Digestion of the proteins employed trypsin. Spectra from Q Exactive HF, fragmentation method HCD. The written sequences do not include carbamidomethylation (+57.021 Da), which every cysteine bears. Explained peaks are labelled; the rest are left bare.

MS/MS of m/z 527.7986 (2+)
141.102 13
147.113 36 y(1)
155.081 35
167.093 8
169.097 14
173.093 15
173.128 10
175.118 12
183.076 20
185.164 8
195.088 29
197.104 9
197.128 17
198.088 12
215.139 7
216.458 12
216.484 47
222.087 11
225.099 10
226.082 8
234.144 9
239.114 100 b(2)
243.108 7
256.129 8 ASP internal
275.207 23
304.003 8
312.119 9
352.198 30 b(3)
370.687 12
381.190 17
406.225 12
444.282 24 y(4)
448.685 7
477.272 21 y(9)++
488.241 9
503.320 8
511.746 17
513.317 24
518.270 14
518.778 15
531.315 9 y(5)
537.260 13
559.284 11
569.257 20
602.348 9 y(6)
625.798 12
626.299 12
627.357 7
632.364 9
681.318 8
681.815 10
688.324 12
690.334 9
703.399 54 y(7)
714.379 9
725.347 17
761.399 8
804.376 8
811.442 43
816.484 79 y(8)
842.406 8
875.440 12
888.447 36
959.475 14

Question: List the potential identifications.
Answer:
#1 THLTASPSLK (prob. 0.99)